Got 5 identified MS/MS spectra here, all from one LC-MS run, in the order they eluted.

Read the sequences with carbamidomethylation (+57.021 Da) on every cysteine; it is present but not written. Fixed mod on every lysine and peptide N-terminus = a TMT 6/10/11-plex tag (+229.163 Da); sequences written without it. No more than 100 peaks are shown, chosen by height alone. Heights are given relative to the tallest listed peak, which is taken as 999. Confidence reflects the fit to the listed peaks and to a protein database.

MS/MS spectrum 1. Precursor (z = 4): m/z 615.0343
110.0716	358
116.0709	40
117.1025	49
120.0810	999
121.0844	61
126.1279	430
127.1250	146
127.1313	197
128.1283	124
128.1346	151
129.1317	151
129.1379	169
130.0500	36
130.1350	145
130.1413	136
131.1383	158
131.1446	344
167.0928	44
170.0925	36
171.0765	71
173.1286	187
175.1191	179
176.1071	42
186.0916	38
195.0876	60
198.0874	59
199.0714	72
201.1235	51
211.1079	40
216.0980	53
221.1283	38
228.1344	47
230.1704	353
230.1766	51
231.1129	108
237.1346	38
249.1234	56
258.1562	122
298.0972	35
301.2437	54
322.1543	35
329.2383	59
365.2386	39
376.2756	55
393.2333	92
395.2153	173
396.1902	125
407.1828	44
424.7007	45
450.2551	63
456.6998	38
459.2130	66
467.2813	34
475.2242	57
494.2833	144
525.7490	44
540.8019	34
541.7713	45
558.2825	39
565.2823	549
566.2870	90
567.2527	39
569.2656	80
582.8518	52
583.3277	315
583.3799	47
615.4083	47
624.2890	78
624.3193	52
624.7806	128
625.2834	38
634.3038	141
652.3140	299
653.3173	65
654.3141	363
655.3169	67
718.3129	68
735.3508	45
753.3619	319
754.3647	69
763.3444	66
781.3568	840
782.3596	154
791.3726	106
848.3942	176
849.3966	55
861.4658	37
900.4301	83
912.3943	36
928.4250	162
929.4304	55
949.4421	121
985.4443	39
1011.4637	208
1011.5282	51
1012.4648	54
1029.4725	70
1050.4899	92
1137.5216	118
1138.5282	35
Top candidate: YGDSEFTVQSTTGHCVHM[Oxidation]R (very high, 99%)
Molecular formula: C100[13C]4H158N29[15N]O35S2
Precursor error: +1.2 ppm
Matched intensity: 84%
Organism: Homo sapiens
Explained peaks:
110.07  imm. H
120.08  imm. F
121.08  imm. F 13C
126.13  tag reporter
127.13  tag reporter
127.13  tag reporter
128.13  tag reporter
128.13  tag reporter
129.13  tag reporter
129.14  tag reporter
130.14  tag reporter
130.14  tag reporter
131.14  tag reporter
131.14  tag reporter
167.09  int GH-28
173.13  int TV-28
175.12  y1
195.09  int GH
198.09  int QS-18
201.12  int TV
216.10  int QS
221.13  int FT-28
228.13  int VQ
230.17  tag ion
231.11  int FT-18
237.13  int VH
249.12  int FT
258.16  y2-64
298.10  int HC
322.15  y2
365.24  a1
393.23  b1
395.22  y3-64
424.70  y7-64^2+
450.26  b2
456.70  y7^2+
459.21  y3
494.28  y4-64
558.28  y4
565.28  b3
566.29  b3 13C
624.32  a4
634.30  b4-18
652.31  b4
653.32  b4 13C
654.31  y5-64
655.32  y5-64 13C
718.31  y5
753.36  a5
754.36  a5 13C
763.34  b5-18
781.36  b5
782.36  b5 13C
791.37  y6-64
848.39  y7-64
849.40  y7-64 13C
900.43  a6
912.39  y7
928.43  b6
929.43  b6 13C
949.44  y8-64
1011.46  b7-18
1012.46  b7-18 13C
1029.47  b7
1050.49  y9-64
1137.52  y10-64
1138.53  y10-64 13C

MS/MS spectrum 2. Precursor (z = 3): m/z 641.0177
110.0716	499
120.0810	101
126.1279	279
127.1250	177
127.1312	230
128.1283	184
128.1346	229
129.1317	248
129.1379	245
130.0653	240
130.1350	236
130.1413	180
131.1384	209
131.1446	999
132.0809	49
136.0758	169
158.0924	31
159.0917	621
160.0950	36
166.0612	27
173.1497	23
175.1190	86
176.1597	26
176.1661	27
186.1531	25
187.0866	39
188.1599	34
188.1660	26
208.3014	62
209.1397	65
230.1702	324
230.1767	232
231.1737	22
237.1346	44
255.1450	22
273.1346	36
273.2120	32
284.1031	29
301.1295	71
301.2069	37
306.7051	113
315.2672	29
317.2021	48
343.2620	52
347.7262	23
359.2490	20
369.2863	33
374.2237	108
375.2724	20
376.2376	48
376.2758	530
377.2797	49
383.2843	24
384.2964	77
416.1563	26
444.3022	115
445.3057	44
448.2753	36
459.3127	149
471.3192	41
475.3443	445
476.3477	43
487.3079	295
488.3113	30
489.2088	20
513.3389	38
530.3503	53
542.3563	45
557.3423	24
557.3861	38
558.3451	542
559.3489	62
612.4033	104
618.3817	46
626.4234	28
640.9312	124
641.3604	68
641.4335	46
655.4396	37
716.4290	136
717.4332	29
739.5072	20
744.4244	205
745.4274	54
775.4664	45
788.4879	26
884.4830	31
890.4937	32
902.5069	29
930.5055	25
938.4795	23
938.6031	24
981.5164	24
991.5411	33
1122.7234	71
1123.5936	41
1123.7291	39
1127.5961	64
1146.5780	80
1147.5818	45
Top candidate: SGIAWWTDYHVK (very high, 99%)
Molecular formula: C86[13C]8H135N19[15N]2O22
Precursor error: +0.7 ppm
Matched intensity: 77%
Organism: Homo sapiens
Explained peaks:
110.07  imm. H
126.13  tag reporter
127.13  tag reporter
127.13  tag reporter
128.13  tag reporter
128.13  tag reporter
129.13  tag reporter
129.14  tag reporter
130.14  tag reporter
130.14  tag reporter
131.14  tag reporter
131.14  tag reporter
136.08  imm. Y
159.09  imm. W
160.10  imm. W 13C
209.14  int HV-28
230.17  tag ion
231.17  tag ion 13C
237.13  int HV
273.13  int YH-28
301.13  int YH
306.71  y3^2+
317.20  b1
359.25  y1-17
374.22  b2
376.28  y1
377.28  y1 13C
416.16  int DYH
459.31  a3
475.34  y2
476.35  y2 13C
487.31  b3
488.31  b3 13C
530.35  a4
558.35  b4
559.35  b4 13C
612.40  y3
716.43  a5
717.43  a5 13C
744.42  b5
745.43  b5 13C
775.47  y4
890.49  y5
902.51  a6
930.51  b6
991.54  y6
1146.58  b8
1147.58  b8 13C

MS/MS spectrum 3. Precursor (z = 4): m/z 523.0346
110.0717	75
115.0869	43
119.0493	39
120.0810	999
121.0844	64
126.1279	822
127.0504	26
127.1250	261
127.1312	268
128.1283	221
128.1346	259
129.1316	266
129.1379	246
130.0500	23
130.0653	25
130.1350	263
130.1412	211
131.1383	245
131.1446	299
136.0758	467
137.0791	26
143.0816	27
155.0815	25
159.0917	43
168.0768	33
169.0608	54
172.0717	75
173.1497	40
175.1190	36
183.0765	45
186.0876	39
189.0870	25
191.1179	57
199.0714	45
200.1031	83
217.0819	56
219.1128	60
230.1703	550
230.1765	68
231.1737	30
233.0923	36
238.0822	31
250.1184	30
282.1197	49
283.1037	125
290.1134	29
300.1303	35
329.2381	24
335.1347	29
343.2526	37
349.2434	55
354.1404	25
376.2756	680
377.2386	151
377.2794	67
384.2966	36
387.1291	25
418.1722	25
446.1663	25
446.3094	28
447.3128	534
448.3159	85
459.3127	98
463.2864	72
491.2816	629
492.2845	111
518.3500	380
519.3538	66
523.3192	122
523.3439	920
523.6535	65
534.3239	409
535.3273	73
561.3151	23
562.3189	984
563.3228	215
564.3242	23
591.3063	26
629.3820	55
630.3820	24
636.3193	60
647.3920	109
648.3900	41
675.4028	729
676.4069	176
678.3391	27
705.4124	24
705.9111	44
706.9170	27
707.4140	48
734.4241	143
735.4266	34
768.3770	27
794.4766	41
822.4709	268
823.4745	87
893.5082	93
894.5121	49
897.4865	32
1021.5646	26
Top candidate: FNALFAQGNYSEAAK (very high, 99%)
Molecular formula: C90[13C]8H147N21[15N]2O27
Precursor error: +2.3 ppm
Matched intensity: 83%
Organism: Homo sapiens
Explained peaks:
115.09  int AA-28
120.08  imm. F
121.08  imm. F 13C
126.13  tag reporter
127.13  tag reporter
127.13  tag reporter
128.13  tag reporter
128.13  tag reporter
129.13  tag reporter
129.14  tag reporter
130.14  tag reporter
130.14  tag reporter
131.14  tag reporter
131.14  tag reporter
136.08  imm. Y
137.08  imm. Y 13C
143.08  int AA
172.07  int GN
186.09  int NA
189.09  int SE-28
191.12  int FA-28
199.07  int SE-18
200.10  int AQ
217.08  int SE
219.11  int FA
230.17  tag ion
231.17  tag ion 13C
300.13  int QGN
335.13  int GNY
349.24  a1
376.28  y1
377.24  b1
377.28  y1 13C
447.31  y2
448.32  y2 13C
463.29  a2
491.28  b2
492.28  b2 13C
518.35  y3
519.35  y3 13C
534.32  a3
535.33  a3 13C
562.32  b3
563.32  b3 13C
564.32  b3 13C2
629.38  y4-18
630.38  y4-18 13C
647.39  y4
648.39  y4 13C
675.40  b4
676.41  b4 13C
734.42  y5
735.43  y5 13C
794.48  a5
822.47  b5
823.47  b5 13C
893.51  b6
894.51  b6 13C
897.49  y6
1021.56  b7

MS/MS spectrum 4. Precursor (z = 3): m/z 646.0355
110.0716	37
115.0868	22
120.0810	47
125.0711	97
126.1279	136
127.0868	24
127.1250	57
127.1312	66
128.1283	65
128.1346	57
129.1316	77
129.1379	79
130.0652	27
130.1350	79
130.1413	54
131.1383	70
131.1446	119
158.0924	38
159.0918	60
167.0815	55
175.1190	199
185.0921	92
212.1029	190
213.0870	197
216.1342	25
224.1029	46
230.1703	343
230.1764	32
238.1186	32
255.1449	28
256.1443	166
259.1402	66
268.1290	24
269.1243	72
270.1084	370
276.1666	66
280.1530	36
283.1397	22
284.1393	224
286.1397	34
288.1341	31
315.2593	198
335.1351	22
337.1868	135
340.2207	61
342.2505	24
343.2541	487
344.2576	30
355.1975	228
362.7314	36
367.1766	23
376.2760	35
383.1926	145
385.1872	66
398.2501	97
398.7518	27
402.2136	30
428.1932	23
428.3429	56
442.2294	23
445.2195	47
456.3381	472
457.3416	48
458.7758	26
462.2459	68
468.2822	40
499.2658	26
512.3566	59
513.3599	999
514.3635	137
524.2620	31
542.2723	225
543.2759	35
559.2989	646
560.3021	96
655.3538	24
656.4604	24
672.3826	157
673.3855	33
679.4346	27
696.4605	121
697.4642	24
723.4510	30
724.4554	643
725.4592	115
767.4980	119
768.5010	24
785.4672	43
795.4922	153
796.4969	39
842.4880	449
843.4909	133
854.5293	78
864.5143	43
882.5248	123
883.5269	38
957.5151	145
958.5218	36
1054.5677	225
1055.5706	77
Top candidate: LLGPNASPDGLIPWTR (very high, 99%)
Molecular formula: C86[13C]4H143N22[15N]O24
Precursor error: +3.4 ppm
Matched intensity: 87%
Organism: Homo sapiens
Explained peaks:
126.13  tag reporter
127.13  tag reporter
127.13  tag reporter
128.13  tag reporter
128.13  tag reporter
129.13  tag reporter
129.14  tag reporter
130.14  tag reporter
130.14  tag reporter
131.14  tag reporter
131.14  tag reporter
158.09  y1-17
159.09  imm. W
167.08  int SP-18
175.12  y1
185.09  int SP
212.10  int PN
213.09  int PD
230.17  tag ion
256.14  int PW-28
259.14  y2-17
269.12  int GPN
270.11  int PDG
276.17  y2
280.15  y4^2+
283.14  int PNA
284.14  int PW
286.14  int DGL
288.13  int WT
315.26  a1
343.25  b1
344.26  b1 13C
367.18  int PWT-18
383.19  int PDGL
385.19  int PWT
428.34  a2
445.22  y3-17
456.34  b2
457.34  b2 13C
462.25  y3
513.36  b3
514.36  b3 13C
542.27  y4-17
543.28  y4-17 13C
559.30  y4
560.30  y4 13C
655.35  y5-17
672.38  y5
673.39  y5 13C
696.46  a5
697.46  a5 13C
724.46  b5
725.46  b5 13C
767.50  a6
768.50  a6 13C
785.47  y6
795.49  b6
796.50  b6 13C
842.49  y7
843.49  y7 13C
854.53  a7
864.51  b7-18
882.52  b7
883.53  b7 13C
957.52  y8
958.52  y8 13C
1054.57  y9
1055.57  y9 13C

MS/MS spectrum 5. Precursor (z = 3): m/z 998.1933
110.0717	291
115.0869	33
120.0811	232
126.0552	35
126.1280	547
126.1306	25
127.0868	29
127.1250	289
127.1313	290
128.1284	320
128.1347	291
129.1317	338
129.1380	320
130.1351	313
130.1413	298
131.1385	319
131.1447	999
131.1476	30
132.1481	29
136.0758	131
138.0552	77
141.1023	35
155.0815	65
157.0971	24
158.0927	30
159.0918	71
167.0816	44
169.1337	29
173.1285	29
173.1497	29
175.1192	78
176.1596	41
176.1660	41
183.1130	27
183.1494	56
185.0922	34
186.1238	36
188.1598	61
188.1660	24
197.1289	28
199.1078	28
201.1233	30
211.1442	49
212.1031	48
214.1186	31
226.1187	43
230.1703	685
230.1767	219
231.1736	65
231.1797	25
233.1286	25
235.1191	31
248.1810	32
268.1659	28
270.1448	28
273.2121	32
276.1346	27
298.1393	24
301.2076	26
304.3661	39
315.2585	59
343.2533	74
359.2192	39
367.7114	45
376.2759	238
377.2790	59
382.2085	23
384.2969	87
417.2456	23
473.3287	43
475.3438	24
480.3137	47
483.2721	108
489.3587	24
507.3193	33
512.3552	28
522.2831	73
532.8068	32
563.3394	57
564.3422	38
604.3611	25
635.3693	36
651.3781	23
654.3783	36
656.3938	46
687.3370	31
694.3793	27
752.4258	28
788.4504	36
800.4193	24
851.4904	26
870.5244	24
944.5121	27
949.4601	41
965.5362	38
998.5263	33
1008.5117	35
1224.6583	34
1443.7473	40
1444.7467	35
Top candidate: HLGNTVNVEVDAAPGLNLGVIMNEMR (high, 90%)
Molecular formula: C125[13C]4H215N36[15N]O40S2
Precursor error: +3.6 ppm
Matched intensity: 65%
Organism: Homo sapiens
Explained peaks:
110.07  imm. H
126.13  tag reporter
126.13  tag reporter
127.13  tag reporter
127.13  tag reporter
128.13  tag reporter
128.13  tag reporter
129.13  tag reporter
129.14  tag reporter
130.14  tag reporter
130.14  tag reporter
131.14  tag reporter
131.14  tag reporter
131.15  tag reporter
132.15  tag reporter 13C
158.09  y1-17
175.12  y1
230.17  tag ion
231.17  tag ion 13C
367.71  b5-18^2+
417.25  b6-18^2+
480.31  b2
483.27  b7^2+
532.81  b8^2+
651.38  b4
752.43  b5
851.49  b6
949.46  y8
965.54  b7
1443.75  y13
1444.75  y13 13C

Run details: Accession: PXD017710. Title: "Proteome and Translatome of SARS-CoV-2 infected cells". The sample derives from Homo sapiens. Conditions of this sample: run type: fraction series; material: cells; fraction: 7. Digestion: trypsin. Fragmentation was carried out by HCD, with Q Exactive HF as the instrument.